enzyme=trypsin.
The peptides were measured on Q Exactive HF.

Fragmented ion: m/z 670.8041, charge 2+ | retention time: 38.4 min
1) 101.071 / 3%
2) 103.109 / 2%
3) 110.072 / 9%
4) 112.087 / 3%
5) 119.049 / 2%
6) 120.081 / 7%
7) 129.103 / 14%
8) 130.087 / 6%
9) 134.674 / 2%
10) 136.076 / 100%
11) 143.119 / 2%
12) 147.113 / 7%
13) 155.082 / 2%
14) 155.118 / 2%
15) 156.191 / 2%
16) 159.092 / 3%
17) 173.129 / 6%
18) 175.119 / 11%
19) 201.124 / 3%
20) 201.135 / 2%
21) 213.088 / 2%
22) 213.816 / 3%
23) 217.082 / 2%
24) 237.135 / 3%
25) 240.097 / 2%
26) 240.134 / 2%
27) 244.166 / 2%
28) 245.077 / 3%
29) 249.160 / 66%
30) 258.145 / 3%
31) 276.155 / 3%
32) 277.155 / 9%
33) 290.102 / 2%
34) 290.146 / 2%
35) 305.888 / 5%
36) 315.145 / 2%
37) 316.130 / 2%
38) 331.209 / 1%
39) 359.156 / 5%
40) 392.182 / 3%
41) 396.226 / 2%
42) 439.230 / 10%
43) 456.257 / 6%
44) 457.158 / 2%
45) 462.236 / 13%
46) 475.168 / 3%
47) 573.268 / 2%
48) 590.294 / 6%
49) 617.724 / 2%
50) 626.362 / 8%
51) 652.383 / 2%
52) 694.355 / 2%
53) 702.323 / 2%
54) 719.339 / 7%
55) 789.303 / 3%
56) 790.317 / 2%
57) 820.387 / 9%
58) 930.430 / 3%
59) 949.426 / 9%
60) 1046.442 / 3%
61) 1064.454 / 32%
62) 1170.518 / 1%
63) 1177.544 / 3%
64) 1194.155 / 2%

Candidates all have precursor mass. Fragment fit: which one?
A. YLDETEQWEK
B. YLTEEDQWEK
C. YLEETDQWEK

Answer: A
The b and y ions that match come to 11 for A, 7 for B and 7 for C.

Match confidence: 0.99
Annotated peaks: {"101.071": "imm Q", "129.103": "y1-H2O", "130.087": "y1-NH3", "136.076": "imm Y", "147.113": "y1", "159.092": "imm W", "217.082": "internal DE-CO", "245.077": "internal DE", "249.160": "a2", "258.145": "y2-H2O", "276.155": "y2", "277.155": "b2", "315.145": "internal QW", "316.130": "internal WE", "359.156": "internal TEQ", "392.182": "b3", "462.236": "y3", "475.168": "internal DETE", "573.268": "y4-NH3", "590.294": "y4", "719.339": "y5", "820.387": "y6", "949.426": "y7", "1046.442": "y8-H2O", "1064.454": "y8", "1177.544": "y9"}